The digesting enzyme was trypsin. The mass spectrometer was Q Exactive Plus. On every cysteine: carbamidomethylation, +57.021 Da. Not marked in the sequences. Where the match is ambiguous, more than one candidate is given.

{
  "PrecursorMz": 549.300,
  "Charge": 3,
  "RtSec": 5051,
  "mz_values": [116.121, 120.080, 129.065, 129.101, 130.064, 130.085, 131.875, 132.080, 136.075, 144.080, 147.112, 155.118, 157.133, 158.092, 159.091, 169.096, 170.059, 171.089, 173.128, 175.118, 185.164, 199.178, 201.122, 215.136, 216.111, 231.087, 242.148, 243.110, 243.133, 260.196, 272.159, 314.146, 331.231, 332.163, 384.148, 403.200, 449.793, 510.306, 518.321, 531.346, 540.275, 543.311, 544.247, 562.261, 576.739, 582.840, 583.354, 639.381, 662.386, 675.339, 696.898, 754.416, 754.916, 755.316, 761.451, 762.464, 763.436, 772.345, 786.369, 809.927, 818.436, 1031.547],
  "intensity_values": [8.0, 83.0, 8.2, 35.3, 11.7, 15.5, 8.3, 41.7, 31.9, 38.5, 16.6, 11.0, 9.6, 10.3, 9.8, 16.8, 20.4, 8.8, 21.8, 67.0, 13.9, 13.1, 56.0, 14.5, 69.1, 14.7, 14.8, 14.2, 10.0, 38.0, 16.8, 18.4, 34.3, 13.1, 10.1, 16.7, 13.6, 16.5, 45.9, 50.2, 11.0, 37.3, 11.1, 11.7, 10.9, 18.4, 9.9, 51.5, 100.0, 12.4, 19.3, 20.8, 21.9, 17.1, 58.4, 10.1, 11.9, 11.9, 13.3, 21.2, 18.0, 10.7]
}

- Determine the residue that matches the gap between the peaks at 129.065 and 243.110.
  The spacing of 114.045 matches asparagine (N), whose residue mass is 114.043.

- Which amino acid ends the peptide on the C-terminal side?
  K, lysine.

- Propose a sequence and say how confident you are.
  #1 AGNASLEEIVMSLALK (firm, 99%)

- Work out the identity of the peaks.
  147.11 y1, 260.20 y2, 331.23 y3, 531.35 y5, 662.39 y6, 761.45 y7, 129.07 b2, 243.11 b3, 314.15 b4, 772.35 b8, 129.10 y1-H2O, 130.09 y1-NH3, 384.15 b5-NH3, 755.32 b8-NH3, 272.16 internal ASL, 332.16 internal MSL, 403.20 internal MSLA